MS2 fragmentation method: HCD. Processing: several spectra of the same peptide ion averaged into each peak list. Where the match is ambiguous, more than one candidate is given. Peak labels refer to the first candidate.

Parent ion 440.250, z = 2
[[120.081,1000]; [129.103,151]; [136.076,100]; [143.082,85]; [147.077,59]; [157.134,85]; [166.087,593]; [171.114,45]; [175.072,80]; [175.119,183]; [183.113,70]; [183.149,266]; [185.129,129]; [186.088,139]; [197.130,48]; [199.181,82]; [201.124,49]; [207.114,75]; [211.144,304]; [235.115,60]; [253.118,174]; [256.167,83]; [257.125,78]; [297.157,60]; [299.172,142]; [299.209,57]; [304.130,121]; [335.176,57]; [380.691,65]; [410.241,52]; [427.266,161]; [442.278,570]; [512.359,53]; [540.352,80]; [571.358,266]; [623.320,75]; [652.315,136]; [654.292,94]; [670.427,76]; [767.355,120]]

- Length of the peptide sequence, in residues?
  8 residues in total.

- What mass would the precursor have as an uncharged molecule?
  The neutral mass is 878.485 Da, from (m/z − 1.00728) × 2.

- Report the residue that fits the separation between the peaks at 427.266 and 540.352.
  The step is 113.086; leucine or isoleucine (L/I) has residue mass 113.084 and matches it.

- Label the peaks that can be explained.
  imm F 120.081; y1 166.087; y2 253.118; b4 427.266; internal GQL 299.172; b5 540.352; y2-18 235.115; b3-17 297.157; a5 512.359; b4-17 410.241

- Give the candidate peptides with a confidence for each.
  KGQLLSSF (0.99)